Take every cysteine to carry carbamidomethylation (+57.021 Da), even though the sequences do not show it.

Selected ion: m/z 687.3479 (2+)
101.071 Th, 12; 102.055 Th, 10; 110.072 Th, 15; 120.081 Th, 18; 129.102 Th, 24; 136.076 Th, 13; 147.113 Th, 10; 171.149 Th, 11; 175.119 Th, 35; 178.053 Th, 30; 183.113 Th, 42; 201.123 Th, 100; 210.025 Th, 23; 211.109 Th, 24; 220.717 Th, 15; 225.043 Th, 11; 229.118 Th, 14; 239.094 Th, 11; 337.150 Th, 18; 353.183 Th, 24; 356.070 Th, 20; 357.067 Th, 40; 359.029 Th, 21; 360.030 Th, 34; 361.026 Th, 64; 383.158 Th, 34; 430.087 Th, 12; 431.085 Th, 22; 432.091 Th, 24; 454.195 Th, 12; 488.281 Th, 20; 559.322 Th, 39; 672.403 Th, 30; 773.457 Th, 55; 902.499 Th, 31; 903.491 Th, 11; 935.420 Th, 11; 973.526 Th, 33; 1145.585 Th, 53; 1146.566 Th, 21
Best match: EVGDAETLAALER (confidence 99%)
Molecular formula: C57H96N16O23
Calculated mass: 1372.6834 Da
Error: -1.6 ppm
Bonds covered: 8 of 12
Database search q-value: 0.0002
Precursor neutral mass: 1372.681 Da
Residues the ladder does not order: E1-V2, G3-D4, A10-E12
Assigned peaks: 175.119 y1, 488.281 y4, 559.322 y5, 672.403 y6, 773.457 y7, 902.499 y8, 973.526 y9, 1145.585 y11, 229.118 b2, 211.109 b2-H2O, 383.158 b4-H2O, 454.195 b5-H2O, 102.055 a1, 201.123 a2

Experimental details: Proteins were digested with trypsin. Measurements were performed with Orbitrap Fusion as the instrument. Fragment m/z values are singly charged equivalents where a charge could be assigned, and as recorded otherwise.